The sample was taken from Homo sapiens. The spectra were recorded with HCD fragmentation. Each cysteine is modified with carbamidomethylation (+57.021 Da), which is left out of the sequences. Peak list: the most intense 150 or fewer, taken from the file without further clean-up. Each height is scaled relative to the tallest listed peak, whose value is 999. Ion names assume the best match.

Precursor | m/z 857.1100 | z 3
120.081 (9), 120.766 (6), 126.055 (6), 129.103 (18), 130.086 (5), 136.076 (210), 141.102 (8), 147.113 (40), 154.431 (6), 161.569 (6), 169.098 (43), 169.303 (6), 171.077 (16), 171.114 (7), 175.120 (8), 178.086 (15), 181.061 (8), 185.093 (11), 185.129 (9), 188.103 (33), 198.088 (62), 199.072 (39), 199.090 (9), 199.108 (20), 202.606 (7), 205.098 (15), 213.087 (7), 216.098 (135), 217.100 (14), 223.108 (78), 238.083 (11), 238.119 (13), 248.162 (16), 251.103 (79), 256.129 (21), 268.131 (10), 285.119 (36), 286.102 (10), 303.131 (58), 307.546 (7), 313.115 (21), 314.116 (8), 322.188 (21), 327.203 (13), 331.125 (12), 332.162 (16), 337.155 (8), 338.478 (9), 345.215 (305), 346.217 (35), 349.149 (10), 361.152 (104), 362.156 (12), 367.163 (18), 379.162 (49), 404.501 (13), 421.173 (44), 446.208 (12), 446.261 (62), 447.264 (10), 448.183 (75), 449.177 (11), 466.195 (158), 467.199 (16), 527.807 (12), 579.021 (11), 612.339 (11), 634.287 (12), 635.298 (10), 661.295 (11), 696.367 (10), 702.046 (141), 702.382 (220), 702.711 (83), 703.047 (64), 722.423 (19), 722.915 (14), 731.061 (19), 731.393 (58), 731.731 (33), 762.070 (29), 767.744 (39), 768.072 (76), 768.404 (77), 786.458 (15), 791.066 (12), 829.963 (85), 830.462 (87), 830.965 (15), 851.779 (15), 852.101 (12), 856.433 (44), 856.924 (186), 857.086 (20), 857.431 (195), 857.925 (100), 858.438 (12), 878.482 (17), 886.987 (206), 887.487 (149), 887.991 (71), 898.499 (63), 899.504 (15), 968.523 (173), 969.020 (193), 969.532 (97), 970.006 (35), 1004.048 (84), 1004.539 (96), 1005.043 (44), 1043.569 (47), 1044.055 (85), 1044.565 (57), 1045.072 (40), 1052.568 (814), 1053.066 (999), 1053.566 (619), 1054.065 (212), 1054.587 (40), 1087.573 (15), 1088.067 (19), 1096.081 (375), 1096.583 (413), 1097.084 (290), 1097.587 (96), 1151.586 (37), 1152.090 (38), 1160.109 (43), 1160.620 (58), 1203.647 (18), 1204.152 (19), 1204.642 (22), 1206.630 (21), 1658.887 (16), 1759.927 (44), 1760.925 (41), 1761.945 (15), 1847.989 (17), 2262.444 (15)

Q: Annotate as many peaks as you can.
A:
y1 147.113
y2 248.162
y3 345.215
y4 446.261
y9 898.499
y10 1054.587
y10++ 527.807
y13++ 722.423
y14++ 786.458
y15++ 829.963
y16++ 886.987
y17++ 968.523
y18++ 1004.048
y19++ 1052.568
y20++ 1096.081
y20+++ 731.061
y21++ 1160.109
y22++ 1203.647
b2 251.103
b3 379.162
b4 466.195
b6 634.287
y1-H2O 129.103
y1-NH3 130.086
y3-H2O 327.203
y16-NH3++ 878.482
y19-H2O++ 1043.569
y19-NH3++ 1044.055
y20-NH3++ 1087.573
y21-NH3++ 1151.586
b3-H2O 361.152
b4-H2O 448.183
b4-NH3 449.177
a2 223.108
int PA-CO 141.102
int PA 169.098
int TP-CO 171.114
int SP 185.093
int SQ-CO 188.103
int SQ-H2O 198.088
int TP 199.108
int SQ 216.098
int SPA-H2O 238.119
int SPA 256.129
int SQS-H2O 285.119
int SQS 303.131
int PAY 332.162
int PAYN 446.208
int PAYNSQ 661.295
immonium Y 136.076
int SQ-H2O isotope 199.090
int SQ isotope 217.100
y3 isotope 346.217
b3-H2O isotope 362.156
y4 isotope 447.264
b4 isotope 467.199
y15++ isotope 830.462
y15++ 2nd isotope 830.965
y16++ isotope 887.487
y16++ 2nd isotope 887.991
y9 isotope 899.504
y17++ isotope 969.020
y19-NH3++ isotope 1044.565
y19-NH3++ 2nd isotope 1045.072
y19++ isotope 1053.066
y19++ 2nd isotope 1053.566
y19++ 3rd isotope 1054.065
y20-NH3++ isotope 1088.067
y20++ isotope 1096.583
y20++ 2nd isotope 1097.084
y20++ 3rd isotope 1097.587
y21-NH3++ isotope 1152.090
y21++ isotope 1160.620
y22++ isotope 1204.152

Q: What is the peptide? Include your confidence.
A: YSQSPAYNSQYLLRPAANVTPTK
Probability correct: 99%